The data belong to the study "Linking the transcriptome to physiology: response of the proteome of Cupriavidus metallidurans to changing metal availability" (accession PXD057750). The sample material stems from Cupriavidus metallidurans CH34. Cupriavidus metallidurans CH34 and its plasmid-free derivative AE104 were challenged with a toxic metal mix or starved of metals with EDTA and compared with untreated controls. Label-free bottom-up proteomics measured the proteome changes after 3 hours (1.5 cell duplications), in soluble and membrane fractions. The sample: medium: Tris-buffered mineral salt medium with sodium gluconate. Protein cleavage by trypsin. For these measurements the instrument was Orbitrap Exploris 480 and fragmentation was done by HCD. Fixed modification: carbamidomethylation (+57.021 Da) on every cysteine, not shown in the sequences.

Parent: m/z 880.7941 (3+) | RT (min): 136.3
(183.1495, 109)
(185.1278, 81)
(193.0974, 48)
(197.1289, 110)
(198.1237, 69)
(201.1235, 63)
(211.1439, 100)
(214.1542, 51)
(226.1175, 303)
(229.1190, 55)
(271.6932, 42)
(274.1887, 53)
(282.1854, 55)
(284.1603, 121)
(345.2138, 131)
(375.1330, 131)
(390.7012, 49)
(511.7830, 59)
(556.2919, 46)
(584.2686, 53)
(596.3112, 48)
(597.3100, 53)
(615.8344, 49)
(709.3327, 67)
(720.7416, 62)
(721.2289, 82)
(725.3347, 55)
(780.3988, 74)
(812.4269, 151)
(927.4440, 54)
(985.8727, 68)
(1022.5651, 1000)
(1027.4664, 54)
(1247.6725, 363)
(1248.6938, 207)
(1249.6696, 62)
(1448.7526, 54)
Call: LAPVSPVNDAVESNPQPLFEYVVR [90%]
Calculated mass: 2639.3595 Da
Matched intensity: 68%
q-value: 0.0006
Protein: N-ethylmaleimide reductase, FMN-linked (nemA, Q1LFV6)
Species: Cupriavidus metallidurans
Measured neutral mass: 2639.360 Da
Stretches of unproven order: L1-A2, V4-E12, S13-N14, P15-Q16, P17-L18, F19-V22, V23-R24
Explained peaks: 274.1887 (y2 +VR), 812.4269 (y6), 1022.5651 (y8 +PL), 511.7830 (y8(2+)), 1247.6725 (y10 +PQ), 1448.7526 (y12 +SN), 185.1278 (b2 +LA), 282.1854 (b3 +P), 615.8344 (y10-NH3(2+)), 780.3988 (y13-H2O(2+)), 183.1495 (internal PL-CO), 197.1289 (internal PV), 198.1237 (internal PQ-CO), 201.1235 (internal VE-CO), 211.1439 (internal PL), 226.1175 (internal PQ), 229.1190 (internal VE), 284.1603 (internal PVS)